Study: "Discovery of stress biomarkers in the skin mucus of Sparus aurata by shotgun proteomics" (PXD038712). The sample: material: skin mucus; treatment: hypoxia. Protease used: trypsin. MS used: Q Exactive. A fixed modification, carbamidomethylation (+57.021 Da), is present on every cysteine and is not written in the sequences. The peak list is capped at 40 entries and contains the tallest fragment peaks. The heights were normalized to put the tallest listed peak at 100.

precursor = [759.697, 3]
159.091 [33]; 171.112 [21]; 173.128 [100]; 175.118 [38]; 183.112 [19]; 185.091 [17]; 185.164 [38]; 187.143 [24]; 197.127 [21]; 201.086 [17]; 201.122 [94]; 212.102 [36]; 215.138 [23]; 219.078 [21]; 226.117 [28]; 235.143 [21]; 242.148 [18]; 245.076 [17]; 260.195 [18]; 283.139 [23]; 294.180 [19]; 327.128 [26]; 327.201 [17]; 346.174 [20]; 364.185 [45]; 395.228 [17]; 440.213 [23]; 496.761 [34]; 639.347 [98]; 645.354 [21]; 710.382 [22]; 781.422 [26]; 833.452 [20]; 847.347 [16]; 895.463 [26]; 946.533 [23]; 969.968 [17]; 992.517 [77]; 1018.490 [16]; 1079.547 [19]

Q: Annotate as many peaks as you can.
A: 294.180 (y2), 395.228 (y3), 639.347 (y5), 710.382 (y6), 781.422 (y7), 895.463 (y8), 992.517 (y9), 496.761 (y9^2), 1079.547 (y10), 201.122 (b2), 364.185 (b3), 183.112 (b2-18), 346.174 (b3-18), 173.128 (a2), 185.091 (internal-SP), 212.102 (internal-PN), 245.076 (internal-DE), 283.139 (internal-PNA)

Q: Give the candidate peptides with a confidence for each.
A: TVYVTGFDEDASPNAAPFTFK [near certain, 99%]

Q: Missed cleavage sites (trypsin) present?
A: There are none.

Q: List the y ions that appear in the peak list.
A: y2, y3, y5, y6, y7, y8, y9 and y10.

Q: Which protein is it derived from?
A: Uncharacterized LOC115591284 (LOC115591284, A0A671UTC1), residues 631 to 651.